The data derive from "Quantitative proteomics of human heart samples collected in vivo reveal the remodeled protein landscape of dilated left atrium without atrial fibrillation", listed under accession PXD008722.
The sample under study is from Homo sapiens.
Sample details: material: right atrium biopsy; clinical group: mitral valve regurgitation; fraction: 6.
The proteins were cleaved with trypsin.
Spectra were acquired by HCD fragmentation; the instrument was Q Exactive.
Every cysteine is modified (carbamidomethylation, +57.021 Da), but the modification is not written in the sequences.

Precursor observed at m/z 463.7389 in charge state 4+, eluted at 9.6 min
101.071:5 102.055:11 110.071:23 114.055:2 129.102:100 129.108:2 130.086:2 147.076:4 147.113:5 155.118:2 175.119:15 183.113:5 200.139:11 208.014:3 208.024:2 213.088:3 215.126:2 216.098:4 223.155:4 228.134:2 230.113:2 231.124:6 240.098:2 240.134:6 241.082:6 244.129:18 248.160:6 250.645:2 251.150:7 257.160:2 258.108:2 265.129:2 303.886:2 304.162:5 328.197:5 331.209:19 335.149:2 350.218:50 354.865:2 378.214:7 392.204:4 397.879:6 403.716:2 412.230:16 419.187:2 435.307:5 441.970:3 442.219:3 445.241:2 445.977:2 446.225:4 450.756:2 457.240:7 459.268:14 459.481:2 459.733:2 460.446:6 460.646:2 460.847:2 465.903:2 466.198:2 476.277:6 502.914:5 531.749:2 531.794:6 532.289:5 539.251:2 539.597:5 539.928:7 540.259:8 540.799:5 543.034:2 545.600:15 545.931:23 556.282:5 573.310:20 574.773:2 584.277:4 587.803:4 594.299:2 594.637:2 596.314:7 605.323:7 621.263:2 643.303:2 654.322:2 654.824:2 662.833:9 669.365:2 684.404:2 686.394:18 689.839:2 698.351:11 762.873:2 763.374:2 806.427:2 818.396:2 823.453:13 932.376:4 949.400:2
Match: AKQEADEEKHLNQGVR
Est. probability: 0.99
Formula: C76H126N26O28; Theoretical neutral mass: 1850.9235 Da; Explained intensity: 42%; Bonds covered: 14 of 15; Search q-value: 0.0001; Protein match: Ephrin type-A receptor 4 (EPHA4, P54764); Position in protein: 579-594; Organism: Homo sapiens; Measured neutral mass: 1850.926 Da; Order taken from the database: G14-V15
Interpreted peaks:
* 175.119 = y1
* 331.209 = y3
* 459.268 = y4
* 573.310 = y5
* 686.394 = y6
* 823.453 = y7
* 412.230 = y7++
* 476.277 = y8++
* 540.799 = y9++
* 605.323 = y10++
* 662.833 = y11++
* 698.351 = y12++
* 465.903 = y12+++
* 762.873 = y13++
* 594.299 = y15+++
* 445.977 = y15++++
* 200.139 = b2
* 328.197 = b3
* 457.240 = b4
* 643.303 = b6
* 257.160 = y2-NH3
* 556.282 = y5-NH3
* 669.365 = y6-NH3
* 806.427 = y7-NH3
* 403.716 = y7-NH3++
* 531.794 = y9-H2O++
* 532.289 = y9-NH3++
* 596.314 = y10-H2O++
* 654.322 = y11-NH3++
* 689.839 = y12-NH3++
* 818.396 = y14-NH3++
* 183.113 = b2-NH3
* 574.773 = b10-H2O++
* 459.481 = p-NH3++++
* 101.071 = Imm-Q
* 102.055 = Imm-E
* 110.071 = Imm-H
* 446.225 = y15++++ isotope
* 459.733 = p-NH3++++ isotope
* 594.637 = y15+++ isotope
* 654.824 = y11-NH3++ isotope
* 763.374 = y13++ isotope